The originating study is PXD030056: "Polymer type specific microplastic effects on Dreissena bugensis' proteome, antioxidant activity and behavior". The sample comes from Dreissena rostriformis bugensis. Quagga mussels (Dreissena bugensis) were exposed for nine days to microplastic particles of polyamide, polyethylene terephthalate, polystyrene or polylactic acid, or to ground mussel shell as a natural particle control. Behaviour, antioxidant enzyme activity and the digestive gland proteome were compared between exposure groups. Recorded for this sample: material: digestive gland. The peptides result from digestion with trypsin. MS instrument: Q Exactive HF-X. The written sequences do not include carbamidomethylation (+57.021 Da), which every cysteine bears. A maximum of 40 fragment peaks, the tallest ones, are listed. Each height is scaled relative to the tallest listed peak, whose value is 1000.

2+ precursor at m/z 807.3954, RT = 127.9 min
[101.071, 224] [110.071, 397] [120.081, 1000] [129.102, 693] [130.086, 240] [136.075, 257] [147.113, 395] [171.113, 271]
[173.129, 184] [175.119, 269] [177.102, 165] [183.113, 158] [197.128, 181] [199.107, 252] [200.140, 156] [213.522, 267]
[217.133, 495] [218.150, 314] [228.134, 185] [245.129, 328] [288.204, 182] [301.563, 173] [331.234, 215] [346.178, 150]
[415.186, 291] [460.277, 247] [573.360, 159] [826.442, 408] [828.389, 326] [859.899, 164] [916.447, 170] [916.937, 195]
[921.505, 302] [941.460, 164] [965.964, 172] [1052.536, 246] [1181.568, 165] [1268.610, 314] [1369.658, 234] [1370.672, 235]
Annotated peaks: {"y1 +K": 147.113, "y2 +A": 218.150, "y3 +L": 331.234, "y4 +E": 460.277, "y5 +I": 573.360, "y8 +NSF": 921.505, "y9 +M": 1052.536, "y10 +E": 1181.568, "y11 +S": 1268.610, "y12 +T": 1369.658, "b2 +FP": 245.129, "b3 +T": 346.178, "y1-H2O": 129.102, "y1-NH3": 130.086, "y2-H2O": 200.140, "a2": 217.133, "internal PT-CO": 171.113, "internal PT": 199.107, "Imm-F": 120.081, "y12 13C": 1370.672}
Sequences that fit:
* FPTSEMNSFIELAK 99%
Calculated monoisotopic mass: 1612.7807 Da
Precursor error: -2.8 ppm
Explained intensity: 59%
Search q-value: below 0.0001
Source protein: pantothenate kinase (DPMN_092375, A0A9D4L1V8)
Protein positions: 96-109
Observed mass: 1612.776 Da